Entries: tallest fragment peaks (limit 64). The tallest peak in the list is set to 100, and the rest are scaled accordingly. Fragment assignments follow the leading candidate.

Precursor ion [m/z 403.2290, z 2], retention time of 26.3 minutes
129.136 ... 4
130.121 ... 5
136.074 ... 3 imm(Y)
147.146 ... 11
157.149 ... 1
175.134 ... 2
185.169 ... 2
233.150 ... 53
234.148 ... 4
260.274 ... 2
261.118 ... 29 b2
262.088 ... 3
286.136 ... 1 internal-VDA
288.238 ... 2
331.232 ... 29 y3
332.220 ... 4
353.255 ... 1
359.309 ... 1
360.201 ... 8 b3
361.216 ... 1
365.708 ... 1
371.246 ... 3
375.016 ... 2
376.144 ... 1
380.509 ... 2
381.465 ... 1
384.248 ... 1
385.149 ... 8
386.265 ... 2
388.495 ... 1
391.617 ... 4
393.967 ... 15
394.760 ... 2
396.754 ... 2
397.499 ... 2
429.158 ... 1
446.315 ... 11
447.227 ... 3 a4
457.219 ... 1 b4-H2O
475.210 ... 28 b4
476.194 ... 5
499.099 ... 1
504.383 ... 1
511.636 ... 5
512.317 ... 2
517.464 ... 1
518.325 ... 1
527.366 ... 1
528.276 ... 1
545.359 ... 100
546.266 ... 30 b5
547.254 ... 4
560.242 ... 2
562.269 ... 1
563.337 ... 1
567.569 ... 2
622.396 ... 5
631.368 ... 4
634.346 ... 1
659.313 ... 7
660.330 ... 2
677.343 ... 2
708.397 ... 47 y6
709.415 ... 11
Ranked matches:
  PYVDAIK (fairly high)
Elemental formula: C38H60N8O11 | Error: +6.6 ppm | Backbone bonds with an ion: 5 of 6 | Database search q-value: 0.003 | Precursor neutral mass: 804.443 Da | Termini: one end was not made by the enzyme | Order not fixed by the main ion series: I6-K7

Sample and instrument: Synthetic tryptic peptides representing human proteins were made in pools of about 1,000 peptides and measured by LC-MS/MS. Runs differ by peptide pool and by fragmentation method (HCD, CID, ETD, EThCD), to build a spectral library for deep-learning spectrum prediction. The sample: run type: standard; material: synthetic tryptic peptide pool. Precursors were fragmented using CID; instrument: Orbitrap Fusion ETD. Sample: chemically synthesised peptides.